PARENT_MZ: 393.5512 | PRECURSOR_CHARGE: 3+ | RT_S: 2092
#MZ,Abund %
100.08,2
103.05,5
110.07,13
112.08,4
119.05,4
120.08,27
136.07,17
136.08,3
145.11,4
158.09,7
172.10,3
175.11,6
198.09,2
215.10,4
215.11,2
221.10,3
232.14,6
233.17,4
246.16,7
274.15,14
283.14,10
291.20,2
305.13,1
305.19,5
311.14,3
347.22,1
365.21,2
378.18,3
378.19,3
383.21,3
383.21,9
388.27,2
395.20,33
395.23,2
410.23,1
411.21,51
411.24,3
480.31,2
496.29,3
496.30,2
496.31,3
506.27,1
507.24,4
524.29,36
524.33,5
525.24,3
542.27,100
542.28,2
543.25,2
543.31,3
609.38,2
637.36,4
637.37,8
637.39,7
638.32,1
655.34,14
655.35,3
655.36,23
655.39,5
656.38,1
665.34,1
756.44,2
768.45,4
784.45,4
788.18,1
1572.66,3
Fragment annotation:
232.14  y(2) +GR
395.20  y(3) +Y
542.27  y(4) +F
655.36  y(5) +L
768.45  y(6) +L
274.15  b(1) +[+144.1021]-E
411.21  b(2) +H
524.29  b(3) +L
637.37  b(4) +L
784.45  b(5) +F
215.11  y(2)-NH3
378.18  y(3)-NH3
525.24  y(4)-NH3
638.32  y(5)-NH3
506.27  b(3)-H2O
246.16  a(1)
383.21  a(2)
496.30  a(3)
609.38  a(4)
756.44  a(5)
311.14  FY internal
110.07  immonium H
Rank 1: [+144.1021]-EHLLFYGR
Confidence: 0.99
Alternatives: none
PTMs: an iTRAQ 4-plex tag on the N-terminus | Chemical formula: C53[13C]3H83N14[15N]O13 | Calculated mass: 1177.6366 Da | Backbone bonds with an ion: 6 of 7 | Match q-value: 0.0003 | Order not fixed by the main ion series: G7-R8

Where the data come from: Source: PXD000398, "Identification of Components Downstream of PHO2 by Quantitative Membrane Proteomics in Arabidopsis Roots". Sample species: Arabidopsis thaliana. Root membrane proteins were digested with trypsin, labelled with iTRAQ 4-plex and fractionated by SCX. LC-MS/MS ran on a Waters Q-TOF Premier (replicate 1) or an AB SCIEX TripleTOF 5600 (replicates 2 and 3). The sample: material: root; fraction: SCX fraction 48. Proteins were digested with trypsin. Instrument for these spectra: TripleTOF 5600.